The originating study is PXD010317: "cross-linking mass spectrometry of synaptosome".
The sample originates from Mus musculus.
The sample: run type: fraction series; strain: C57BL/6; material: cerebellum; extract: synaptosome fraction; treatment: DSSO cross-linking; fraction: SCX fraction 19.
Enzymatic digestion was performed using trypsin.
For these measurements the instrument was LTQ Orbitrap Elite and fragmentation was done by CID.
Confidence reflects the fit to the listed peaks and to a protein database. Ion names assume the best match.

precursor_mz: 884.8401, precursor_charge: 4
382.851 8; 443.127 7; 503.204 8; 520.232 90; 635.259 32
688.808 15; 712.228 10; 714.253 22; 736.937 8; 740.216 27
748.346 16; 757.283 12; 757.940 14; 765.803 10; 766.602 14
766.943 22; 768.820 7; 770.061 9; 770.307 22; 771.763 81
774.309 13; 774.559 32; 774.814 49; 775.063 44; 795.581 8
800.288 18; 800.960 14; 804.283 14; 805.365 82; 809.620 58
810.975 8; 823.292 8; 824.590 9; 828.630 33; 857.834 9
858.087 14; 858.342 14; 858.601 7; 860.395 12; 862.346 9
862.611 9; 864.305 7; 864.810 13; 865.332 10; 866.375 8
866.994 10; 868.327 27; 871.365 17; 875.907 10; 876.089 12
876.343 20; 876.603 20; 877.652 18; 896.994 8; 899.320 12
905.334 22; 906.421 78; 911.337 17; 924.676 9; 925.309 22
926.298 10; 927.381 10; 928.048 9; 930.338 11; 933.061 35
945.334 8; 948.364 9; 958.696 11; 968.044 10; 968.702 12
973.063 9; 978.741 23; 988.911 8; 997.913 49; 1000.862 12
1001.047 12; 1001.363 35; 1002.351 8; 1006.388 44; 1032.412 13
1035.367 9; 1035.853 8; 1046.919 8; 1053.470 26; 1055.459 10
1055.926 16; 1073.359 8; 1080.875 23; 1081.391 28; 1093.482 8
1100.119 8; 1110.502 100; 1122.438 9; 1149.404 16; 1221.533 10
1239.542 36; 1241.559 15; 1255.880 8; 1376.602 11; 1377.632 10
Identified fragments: 1110.502 y10, 520.232 y4, 805.365 y7, 771.763 b13 2+, 906.421 y8, 809.620 b20 3+, 997.913 y17 2+, 1006.388 b26 3+, 1239.542 y11, 933.061 y24 3+, 828.630 b21 3+, 635.259 y5, 740.216 b6, 1053.470 y9, 978.741 y25 3+, 1080.875 b18 2+, 925.309 b8, 766.943 b19 3+ M+1, 714.253 b12 2+, 877.652 b22 3+, 800.288 b14 2+, 871.365 y22 3+, 911.337 b23 3+, 1149.404 b19 2+, 748.346 y6, 688.808 y12 2+, 766.602 b19 3+, 864.810 b15 2+ M+1, 1000.862 b17 2+, 930.338 b24 3+, 1376.602 y12, 1221.533 y11-H2O, 968.044 b25 3+, 988.911 y17-H2O 2+, 503.204 y4-NH3, 1093.482 y10-NH3, 1046.919 y18-NH3 2+, 443.127 b4, 864.305 b15 2+, 768.820 y13 2+
Ranking: {"C[+39.9949]PSDC[+57.0215]HGQGRC[+57.0215]EDGQC[+57.0215]IC[+57.0215]HEGFTGLDC[+57.0215]GQR": "leaning"}
Measured neutral mass: 3535.331 Da